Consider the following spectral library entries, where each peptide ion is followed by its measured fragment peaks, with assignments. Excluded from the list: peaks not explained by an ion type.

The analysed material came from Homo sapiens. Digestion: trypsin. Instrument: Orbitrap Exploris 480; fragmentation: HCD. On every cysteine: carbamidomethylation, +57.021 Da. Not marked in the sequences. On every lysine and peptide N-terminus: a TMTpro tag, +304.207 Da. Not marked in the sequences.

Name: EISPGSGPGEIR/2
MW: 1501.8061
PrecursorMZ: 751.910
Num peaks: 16
112.087 18 immonium R-NH3
158.092 24 y_1-NH3
175.119 100 y_1
288.203 89 y_2
305.214 49 cleaved tag
406.262 21 a_1
434.257 75 b_1
547.341 24 b_2
554.292 17 y_5-NH3
628.341 17 y_6
634.373 40 b_3
852.420 25 y_9-NH3
869.446 52 y_9
932.500 21 b_7
956.479 33 y_10
1069.564 56 y_11
Reliability: 99%

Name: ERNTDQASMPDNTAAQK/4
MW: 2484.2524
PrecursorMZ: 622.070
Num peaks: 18
213.087 25 int PD
281.679 11 y_2-NH3^2
305.214 40 cleaved tag
327.129 17 int PDN
451.320 100 y_1
460.742 26 b_5^2
524.770 13 b_6^2
560.289 22 b_7^2
579.378 27 y_2
594.799 31 b_8-H2O^2
603.805 84 b_8^2
650.416 42 y_3
660.319 22 b_9-H2O^2
669.325 51 b_9^2
775.365 50 b_11^2
832.386 16 b_12^2
920.477 11 b_5
1206.604 11 b_8
Reliability: 99%

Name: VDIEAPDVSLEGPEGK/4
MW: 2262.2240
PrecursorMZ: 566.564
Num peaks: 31
155.081 19 int GP
173.128 10 int SL-CO
185.092 9 int PD-CO
187.108 6 int VS
199.108 11 int PE-CO
201.123 8 int SL
213.087 55 int PD
227.102 11 int PE
243.134 5 int IE
284.124 16 int APD
305.214 13 cleaved tag
312.155 20 int PDV
358.716 6 y_4-H2O^2
367.722 14 y_4^2
376.288 5 a_1
399.187 10 int PDVS
404.283 16 b_1
451.320 19 y_1
508.341 62 y_2
519.309 100 b_2
604.399 6 a_3
619.373 20 y_3-H2O
632.393 55 b_3
637.384 25 y_3
733.441 7 a_4
734.437 16 y_4
761.436 60 b_4
791.458 18 y_5
832.473 29 b_5
920.501 5 y_6
1044.552 5 b_7
Reliability: 99%